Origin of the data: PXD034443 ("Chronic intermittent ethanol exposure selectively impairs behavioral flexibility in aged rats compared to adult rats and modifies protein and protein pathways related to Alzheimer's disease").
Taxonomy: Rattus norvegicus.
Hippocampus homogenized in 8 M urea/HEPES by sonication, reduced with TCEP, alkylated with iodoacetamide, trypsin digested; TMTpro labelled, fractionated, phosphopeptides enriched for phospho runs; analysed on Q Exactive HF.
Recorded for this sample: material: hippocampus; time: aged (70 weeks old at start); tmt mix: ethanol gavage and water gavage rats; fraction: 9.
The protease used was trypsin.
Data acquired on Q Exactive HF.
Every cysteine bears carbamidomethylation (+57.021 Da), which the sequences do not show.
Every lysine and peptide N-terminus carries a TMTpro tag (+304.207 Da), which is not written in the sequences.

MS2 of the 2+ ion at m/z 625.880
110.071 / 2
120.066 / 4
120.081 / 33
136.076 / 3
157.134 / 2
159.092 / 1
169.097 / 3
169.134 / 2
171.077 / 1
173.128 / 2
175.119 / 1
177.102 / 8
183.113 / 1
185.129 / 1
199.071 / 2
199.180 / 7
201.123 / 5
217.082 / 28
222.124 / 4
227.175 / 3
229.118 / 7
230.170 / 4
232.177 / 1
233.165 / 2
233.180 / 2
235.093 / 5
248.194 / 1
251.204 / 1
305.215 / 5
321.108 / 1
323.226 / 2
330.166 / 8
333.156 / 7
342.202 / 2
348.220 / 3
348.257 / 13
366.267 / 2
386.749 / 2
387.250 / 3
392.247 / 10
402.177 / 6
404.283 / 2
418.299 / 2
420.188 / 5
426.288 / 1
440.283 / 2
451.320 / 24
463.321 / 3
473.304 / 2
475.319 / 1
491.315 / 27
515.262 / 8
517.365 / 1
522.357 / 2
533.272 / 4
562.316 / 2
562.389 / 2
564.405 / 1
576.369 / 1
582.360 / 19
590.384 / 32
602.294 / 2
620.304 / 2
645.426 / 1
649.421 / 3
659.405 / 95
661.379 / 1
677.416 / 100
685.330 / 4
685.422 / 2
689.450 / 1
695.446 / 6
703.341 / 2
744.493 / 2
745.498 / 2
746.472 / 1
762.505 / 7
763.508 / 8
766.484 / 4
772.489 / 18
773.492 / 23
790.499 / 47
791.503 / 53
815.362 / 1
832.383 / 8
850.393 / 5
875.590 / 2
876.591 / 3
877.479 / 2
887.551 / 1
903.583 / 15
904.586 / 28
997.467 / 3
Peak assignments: 677.416: b4, 659.405: b4-H2O, 790.499: b5, 590.384: b3, 217.082: y2-H2O, 491.315: b2, 772.489: b5-H2O, 903.583: b6, 392.247: b1, 330.166: y3-H2O, 199.180: int(LL-CO), 762.505: a5, 229.118: int(ID), 305.215: intact tag, 201.123: int(SL), 235.093: y2, 120.066: y1, 463.321: a2, 227.175: int(LL), 649.421: a4, 173.128: int(SL-CO), 562.389: a3, 342.202: int(LID), 875.590: a6, 473.304: b2-H2O, 661.379: y6, 183.113: int(SL-H2O)
Ranked matches: {"SVVSLLIDT": "99%"}
Chemical formula: C50[13C]7H100N10[15N]2O18 | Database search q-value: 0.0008 | Observed mass: 1249.745 Da | Order not shown by the fragments: none